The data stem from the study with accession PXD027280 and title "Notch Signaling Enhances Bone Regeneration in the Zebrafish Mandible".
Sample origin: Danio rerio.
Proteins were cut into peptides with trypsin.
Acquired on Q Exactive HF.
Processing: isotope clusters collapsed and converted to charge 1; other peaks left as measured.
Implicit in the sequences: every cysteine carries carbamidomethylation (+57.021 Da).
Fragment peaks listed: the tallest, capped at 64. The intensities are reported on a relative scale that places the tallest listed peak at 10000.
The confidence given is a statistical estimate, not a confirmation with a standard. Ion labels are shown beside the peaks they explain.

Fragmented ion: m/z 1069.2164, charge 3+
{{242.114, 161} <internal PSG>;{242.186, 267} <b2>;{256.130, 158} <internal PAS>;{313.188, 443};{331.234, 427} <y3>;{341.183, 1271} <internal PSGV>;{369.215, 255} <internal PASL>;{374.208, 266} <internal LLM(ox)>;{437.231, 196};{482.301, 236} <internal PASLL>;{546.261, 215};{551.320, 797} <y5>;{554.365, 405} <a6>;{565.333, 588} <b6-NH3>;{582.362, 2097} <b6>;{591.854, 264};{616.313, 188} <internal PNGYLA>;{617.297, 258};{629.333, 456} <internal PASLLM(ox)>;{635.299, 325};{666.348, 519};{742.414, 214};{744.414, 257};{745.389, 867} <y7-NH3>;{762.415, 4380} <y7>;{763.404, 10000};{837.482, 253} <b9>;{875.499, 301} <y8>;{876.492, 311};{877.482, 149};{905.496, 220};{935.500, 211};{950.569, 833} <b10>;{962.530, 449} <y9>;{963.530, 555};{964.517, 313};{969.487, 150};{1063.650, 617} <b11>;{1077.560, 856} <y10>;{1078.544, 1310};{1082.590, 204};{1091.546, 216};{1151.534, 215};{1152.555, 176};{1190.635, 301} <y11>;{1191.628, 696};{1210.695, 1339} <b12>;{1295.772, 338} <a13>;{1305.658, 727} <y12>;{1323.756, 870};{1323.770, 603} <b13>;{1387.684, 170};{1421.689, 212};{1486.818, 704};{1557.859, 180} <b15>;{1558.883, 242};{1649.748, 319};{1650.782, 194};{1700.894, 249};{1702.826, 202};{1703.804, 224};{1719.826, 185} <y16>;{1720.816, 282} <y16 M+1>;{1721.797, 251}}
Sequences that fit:
#1 KLPSGVPASLLM(ox)LYADNNDIDSIPNGYLAK [99%]
Formula: C143H229N35O46S
Mass error: -3.2 ppm
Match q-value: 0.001
Source protein: Lumican (lum, Q6IQQ7)
Neutral mass: 3204.627 Da
Order not shown by the fragments: K1-L2, P3-V6, P7-S9, D16-N18, P24-N25, G26-Y27, L28-K30